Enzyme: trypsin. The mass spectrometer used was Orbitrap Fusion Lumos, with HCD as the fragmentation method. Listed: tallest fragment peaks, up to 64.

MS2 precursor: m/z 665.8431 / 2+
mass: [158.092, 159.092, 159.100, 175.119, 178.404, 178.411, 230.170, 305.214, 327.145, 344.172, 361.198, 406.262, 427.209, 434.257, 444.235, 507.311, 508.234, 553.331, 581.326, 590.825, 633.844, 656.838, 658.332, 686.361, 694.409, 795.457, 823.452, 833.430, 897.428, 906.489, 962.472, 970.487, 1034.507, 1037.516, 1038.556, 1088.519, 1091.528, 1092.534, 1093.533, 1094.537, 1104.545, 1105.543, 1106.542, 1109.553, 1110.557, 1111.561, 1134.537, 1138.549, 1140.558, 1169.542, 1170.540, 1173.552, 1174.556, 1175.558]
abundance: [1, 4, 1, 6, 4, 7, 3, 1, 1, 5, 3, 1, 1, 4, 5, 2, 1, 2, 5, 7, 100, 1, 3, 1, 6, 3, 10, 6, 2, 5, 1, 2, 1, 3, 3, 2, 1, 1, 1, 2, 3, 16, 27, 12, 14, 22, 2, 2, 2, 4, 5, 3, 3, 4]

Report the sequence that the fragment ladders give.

For precursor m/z 665.8431 and charge 2+: neutral mass 1329.672 Da.

y-ion ladder, read starting at the C-terminus, from H2O plus a proton (19.018):
y1 175.119: +156.101 = R
y2 361.198: +186.079 = W
y3 508.234: +147.036 = M(+15.99)
y? 897.428: +389.194 = an unassigned stretch
The last y ion falls 433.25 short of MH+, which corresponds to E with the terminal +304.21

b ions: N-terminus first, starting mass one proton (1.007):
b1 434.257: +433.250 = E with the terminal +304.21
b2 581.326: +147.069 = F
b3 694.409: +113.083 = L/I
b4 823.452: +129.043 = E
b5 970.487: +147.035 = M(+15.99)
Mass difference, last b ion to MH+ minus H2O: 342.18 = perhaps R + W (order unknown)

(+304.21)-EFIEM(+15.99)WR, calculated mass 1329.671 Da, is the peptide that was matched. These steps cannot tell L from I.

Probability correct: 0.99
Fragment annotation: 175.12: y1, 361.20: y2, 508.23: y3, 897.43: y6, 434.26: b1, 581.33: b2, 694.41: b3, 823.45: b4, 970.49: b5, 158.09: y1-NH3, 344.17: y2-NH3, 444.24: y3-CH4SO, 686.36: y5-CH4SO, 833.43: y6-CH4SO, 906.49: b5-CH4SO, 1138.55: b6-H2O, 406.26: a1, 553.33: a2, 795.46: a4, 633.84: precursor-CH4SO^2, 656.84: precursor-H2O^2, 159.09: imm(W), 305.21: cleaved tag